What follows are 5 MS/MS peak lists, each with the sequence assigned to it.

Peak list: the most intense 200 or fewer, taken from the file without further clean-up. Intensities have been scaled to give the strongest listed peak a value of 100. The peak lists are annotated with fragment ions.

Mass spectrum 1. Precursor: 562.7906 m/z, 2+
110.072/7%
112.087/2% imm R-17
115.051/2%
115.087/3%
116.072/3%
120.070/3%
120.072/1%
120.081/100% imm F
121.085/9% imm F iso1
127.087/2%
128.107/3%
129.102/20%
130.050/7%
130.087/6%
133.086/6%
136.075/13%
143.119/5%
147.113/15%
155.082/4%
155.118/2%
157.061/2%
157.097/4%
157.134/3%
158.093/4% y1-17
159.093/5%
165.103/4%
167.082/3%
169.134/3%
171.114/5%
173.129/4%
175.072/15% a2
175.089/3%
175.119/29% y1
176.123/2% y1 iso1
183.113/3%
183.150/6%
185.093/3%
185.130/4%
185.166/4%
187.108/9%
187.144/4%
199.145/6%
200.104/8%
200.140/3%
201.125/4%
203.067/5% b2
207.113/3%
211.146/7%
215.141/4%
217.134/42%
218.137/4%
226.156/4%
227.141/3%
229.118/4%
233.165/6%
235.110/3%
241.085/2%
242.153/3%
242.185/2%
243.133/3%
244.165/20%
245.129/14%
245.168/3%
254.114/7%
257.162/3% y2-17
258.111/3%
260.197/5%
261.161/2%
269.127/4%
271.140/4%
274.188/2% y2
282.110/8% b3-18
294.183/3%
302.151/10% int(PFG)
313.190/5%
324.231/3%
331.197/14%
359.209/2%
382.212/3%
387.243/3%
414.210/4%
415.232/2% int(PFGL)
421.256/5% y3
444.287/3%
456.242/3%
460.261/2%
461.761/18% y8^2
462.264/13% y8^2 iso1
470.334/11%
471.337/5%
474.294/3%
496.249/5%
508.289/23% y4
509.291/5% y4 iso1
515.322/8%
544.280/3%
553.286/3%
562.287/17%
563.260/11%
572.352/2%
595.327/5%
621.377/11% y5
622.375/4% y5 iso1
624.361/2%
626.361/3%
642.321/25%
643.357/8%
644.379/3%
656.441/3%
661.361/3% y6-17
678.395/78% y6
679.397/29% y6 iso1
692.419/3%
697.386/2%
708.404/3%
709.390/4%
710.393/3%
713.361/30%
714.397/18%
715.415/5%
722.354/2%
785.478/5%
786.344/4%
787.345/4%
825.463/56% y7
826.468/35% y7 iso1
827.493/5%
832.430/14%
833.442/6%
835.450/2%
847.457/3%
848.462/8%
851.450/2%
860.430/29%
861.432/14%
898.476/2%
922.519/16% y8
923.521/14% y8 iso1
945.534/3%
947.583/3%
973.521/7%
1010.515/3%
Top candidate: DSPFGLSFVR (secure, 99%)
PTMs: none
Bond coverage: 8 of 9
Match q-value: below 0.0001
Protein's organism: Homo sapiens
Residues whose order the peaks leave open: D1-S2

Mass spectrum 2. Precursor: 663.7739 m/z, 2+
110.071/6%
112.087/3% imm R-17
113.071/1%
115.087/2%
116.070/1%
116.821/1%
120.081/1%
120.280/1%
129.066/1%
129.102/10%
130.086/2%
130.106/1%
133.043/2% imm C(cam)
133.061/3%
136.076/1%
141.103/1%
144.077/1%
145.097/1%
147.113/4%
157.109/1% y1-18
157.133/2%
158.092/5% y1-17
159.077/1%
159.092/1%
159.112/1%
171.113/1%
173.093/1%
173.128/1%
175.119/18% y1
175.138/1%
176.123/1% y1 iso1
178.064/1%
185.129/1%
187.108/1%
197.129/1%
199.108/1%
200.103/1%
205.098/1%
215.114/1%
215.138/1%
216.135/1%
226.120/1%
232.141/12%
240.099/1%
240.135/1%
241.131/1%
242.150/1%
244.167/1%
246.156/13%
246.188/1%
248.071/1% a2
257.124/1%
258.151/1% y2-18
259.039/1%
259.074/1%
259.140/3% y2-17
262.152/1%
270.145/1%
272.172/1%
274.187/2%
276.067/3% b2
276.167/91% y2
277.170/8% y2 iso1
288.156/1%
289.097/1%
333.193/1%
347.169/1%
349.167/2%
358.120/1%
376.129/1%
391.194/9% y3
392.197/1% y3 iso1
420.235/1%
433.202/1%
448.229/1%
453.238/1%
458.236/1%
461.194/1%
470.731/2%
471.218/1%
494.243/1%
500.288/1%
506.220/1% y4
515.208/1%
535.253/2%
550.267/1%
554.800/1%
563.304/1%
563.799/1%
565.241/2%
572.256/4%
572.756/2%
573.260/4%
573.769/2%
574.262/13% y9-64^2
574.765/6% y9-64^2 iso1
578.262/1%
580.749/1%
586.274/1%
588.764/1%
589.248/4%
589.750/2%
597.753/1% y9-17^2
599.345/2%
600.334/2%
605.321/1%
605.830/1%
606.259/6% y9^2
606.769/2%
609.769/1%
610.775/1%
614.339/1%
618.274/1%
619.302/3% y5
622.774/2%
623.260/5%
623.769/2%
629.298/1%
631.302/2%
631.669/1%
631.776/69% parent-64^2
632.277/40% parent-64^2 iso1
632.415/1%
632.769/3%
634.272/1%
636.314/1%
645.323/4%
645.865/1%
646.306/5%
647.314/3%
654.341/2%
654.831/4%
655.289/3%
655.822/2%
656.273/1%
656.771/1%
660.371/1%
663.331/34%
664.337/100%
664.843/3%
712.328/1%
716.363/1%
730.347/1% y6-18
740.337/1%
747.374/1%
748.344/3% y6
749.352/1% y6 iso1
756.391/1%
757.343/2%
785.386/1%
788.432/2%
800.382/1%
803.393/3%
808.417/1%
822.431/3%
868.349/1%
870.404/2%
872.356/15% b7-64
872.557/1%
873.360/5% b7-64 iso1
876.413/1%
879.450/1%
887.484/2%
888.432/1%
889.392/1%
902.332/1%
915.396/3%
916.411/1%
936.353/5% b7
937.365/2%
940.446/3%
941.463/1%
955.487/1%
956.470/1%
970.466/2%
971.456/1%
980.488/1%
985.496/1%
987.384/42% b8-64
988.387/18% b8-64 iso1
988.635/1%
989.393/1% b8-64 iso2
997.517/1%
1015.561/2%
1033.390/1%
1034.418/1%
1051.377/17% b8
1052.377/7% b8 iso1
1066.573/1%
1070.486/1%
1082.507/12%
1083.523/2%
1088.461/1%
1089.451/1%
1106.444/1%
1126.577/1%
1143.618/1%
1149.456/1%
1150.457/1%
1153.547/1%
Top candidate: DC[Carbamidomethyl]M[Oxidation]RELDDTR (secure, 99%)
PTMs: carbamidomethylation on C2 and oxidation on M3
Bond coverage: 8 of 9
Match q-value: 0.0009
Protein's organism: Homo sapiens
Residues whose order the peaks leave open: M3-R4

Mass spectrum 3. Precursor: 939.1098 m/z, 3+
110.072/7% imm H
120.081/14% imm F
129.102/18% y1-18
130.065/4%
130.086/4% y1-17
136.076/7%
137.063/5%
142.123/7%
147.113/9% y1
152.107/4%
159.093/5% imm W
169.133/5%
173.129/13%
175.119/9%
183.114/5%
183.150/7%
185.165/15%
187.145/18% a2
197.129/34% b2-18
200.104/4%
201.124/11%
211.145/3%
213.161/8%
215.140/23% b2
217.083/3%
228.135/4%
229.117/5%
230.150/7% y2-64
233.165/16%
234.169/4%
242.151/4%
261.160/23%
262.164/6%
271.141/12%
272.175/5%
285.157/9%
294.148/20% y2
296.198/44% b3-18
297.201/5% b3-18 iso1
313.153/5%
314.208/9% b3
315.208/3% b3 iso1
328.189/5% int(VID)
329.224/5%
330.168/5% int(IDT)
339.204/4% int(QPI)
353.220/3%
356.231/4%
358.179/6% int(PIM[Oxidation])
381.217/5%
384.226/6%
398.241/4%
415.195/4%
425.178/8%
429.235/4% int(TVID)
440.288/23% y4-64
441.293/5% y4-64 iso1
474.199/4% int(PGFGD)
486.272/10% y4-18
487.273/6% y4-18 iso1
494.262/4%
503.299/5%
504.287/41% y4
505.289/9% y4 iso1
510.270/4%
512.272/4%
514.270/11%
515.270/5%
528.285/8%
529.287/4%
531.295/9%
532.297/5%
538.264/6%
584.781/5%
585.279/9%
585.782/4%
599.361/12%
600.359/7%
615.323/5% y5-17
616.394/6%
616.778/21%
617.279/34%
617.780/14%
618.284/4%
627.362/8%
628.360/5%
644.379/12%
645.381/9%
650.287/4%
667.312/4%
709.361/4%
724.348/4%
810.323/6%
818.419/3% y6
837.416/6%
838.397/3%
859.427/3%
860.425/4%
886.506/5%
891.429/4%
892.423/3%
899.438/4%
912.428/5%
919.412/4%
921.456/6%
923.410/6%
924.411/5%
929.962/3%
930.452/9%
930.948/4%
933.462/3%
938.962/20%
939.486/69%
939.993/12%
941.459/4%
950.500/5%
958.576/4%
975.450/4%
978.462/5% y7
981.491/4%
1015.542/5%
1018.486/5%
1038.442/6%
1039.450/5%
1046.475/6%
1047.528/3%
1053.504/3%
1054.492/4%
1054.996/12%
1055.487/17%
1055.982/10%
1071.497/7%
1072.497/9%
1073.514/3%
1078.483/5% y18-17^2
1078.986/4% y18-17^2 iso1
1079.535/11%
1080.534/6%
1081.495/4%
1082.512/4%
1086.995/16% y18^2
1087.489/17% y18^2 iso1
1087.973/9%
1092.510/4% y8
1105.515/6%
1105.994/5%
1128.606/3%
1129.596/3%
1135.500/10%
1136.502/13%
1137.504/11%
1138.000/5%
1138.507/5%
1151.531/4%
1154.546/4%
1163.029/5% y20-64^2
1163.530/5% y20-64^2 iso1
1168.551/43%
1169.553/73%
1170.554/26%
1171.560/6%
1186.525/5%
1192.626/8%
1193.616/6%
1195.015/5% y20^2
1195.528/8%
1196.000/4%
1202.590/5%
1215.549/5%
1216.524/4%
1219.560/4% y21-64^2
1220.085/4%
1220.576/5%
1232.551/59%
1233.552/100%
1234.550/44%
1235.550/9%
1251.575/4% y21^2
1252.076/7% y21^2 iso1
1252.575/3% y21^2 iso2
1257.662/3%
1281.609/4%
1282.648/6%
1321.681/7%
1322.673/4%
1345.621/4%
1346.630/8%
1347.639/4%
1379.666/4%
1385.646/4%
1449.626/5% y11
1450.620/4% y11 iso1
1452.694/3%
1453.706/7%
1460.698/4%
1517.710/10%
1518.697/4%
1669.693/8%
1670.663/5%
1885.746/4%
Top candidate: LTVIDTPGFGDHINNENC[Carbamidomethyl]WQPIM[Oxidation]K (probable, 90%)
PTMs: carbamidomethylation on C18 and oxidation on M23
Bond coverage: 11 of 23
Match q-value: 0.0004
Protein's organism: Homo sapiens
Residues whose order the peaks leave open: L1-T2, D5-T6, P7-I13, N14-E16, W19-Q20, P21-I22

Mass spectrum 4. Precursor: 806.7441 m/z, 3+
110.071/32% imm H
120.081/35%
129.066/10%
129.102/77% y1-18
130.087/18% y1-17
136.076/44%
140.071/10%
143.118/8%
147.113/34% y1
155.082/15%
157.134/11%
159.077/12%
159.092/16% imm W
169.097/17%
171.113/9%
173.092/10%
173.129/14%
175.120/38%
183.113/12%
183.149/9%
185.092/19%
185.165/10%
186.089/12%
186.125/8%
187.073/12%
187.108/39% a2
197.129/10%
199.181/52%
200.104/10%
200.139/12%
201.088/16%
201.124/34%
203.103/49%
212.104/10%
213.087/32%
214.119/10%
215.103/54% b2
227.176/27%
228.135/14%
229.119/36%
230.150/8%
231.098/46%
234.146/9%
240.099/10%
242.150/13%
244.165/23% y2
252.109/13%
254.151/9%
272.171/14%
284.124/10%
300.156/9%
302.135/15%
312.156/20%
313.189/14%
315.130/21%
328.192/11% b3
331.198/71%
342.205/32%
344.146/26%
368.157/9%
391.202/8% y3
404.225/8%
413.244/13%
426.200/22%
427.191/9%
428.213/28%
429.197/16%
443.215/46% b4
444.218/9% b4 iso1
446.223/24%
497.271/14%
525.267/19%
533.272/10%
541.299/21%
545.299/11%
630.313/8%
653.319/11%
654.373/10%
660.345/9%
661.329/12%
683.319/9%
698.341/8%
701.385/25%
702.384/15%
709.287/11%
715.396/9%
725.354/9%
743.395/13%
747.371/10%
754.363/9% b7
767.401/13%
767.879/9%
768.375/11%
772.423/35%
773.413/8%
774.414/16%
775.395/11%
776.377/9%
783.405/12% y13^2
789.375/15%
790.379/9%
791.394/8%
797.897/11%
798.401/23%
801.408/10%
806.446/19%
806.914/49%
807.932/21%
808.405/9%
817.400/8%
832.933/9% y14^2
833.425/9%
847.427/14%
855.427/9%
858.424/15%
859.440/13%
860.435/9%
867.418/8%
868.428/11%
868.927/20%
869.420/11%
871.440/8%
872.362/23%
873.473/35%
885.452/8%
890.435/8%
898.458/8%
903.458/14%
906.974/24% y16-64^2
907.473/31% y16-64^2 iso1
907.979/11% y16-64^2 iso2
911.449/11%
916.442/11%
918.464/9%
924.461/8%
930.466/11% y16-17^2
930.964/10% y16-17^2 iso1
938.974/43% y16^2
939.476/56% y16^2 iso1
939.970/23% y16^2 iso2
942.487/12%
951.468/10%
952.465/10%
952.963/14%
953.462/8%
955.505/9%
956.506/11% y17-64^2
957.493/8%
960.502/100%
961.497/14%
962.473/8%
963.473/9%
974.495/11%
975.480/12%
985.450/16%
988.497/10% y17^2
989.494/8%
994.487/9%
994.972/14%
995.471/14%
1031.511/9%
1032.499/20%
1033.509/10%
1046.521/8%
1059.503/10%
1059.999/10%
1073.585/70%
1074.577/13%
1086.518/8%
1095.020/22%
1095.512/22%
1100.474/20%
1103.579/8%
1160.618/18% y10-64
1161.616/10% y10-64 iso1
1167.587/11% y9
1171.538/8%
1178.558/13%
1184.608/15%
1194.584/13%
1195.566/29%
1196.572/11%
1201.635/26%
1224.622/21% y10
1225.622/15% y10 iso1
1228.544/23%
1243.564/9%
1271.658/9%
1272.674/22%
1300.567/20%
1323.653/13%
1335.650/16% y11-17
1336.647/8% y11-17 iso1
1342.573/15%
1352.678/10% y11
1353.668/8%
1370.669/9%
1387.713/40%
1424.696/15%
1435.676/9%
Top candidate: VDIDVPDVNVQGPDWHLKM[Oxidation]PK (probable, 90%)
PTMs: oxidation on M19
Bond coverage: 12 of 20
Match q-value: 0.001
Protein's organism: Homo sapiens
Residues whose order the peaks leave open: V1-D2, P6-D7, N9-V10, P13-K18

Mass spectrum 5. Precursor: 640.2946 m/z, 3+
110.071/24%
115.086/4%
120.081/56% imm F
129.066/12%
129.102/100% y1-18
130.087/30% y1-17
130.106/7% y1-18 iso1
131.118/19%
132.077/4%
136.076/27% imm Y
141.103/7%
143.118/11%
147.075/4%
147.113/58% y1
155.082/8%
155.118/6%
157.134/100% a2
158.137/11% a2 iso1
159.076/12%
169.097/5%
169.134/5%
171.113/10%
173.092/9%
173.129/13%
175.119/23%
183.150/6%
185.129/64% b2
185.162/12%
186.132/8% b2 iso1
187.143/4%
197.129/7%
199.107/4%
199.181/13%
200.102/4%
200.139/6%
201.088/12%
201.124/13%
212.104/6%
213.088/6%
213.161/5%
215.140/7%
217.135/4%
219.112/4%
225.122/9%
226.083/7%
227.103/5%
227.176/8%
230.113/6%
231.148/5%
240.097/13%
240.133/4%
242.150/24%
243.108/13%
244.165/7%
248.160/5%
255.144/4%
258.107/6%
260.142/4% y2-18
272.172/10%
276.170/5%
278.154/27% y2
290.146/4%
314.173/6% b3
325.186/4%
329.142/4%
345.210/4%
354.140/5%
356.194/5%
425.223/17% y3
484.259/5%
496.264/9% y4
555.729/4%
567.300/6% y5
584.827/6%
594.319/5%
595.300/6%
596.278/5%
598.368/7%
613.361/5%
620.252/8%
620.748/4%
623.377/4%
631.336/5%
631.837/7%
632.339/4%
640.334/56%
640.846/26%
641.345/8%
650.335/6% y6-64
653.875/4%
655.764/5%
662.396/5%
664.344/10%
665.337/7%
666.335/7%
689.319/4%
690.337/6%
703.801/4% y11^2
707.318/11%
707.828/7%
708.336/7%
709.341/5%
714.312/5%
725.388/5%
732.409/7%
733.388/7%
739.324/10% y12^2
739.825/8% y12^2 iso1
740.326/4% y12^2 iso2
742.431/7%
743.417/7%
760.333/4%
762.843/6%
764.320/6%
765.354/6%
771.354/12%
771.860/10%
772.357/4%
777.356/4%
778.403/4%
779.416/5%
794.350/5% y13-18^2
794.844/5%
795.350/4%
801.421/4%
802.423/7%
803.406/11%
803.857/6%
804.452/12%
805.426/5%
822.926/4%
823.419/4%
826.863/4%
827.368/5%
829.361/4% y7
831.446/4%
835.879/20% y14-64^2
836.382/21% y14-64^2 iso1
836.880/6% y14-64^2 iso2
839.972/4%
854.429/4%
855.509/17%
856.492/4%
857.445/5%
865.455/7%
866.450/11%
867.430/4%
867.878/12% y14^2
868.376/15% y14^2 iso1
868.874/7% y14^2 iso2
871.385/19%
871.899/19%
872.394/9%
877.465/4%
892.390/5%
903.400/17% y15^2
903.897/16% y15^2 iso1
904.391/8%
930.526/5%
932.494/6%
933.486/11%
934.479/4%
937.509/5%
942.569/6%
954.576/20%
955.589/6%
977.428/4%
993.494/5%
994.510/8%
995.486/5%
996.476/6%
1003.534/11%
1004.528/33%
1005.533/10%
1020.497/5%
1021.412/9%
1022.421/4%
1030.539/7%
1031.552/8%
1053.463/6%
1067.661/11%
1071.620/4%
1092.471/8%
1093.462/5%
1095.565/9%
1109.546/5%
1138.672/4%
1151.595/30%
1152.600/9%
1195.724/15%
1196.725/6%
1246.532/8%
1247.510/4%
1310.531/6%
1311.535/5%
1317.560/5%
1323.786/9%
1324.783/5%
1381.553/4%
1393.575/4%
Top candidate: LAEQAERYEDM[Oxidation]AAFMK (secure, 99%)
PTMs: oxidation on M11
Bond coverage: 11 of 15
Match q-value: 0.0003
Protein's organism: Homo sapiens
Residues whose order the peaks leave open: E6-E9, D10-M11

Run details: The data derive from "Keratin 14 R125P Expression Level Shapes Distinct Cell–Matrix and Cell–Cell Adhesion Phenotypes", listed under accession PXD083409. The sample was sourced from Homo sapiens. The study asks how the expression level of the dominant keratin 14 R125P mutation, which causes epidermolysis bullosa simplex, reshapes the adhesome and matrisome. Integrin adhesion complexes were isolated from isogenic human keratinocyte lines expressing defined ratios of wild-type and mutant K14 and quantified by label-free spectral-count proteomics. The peptides come from proteins digested with trypsin. MS/MS acquired on Q Exactive HF.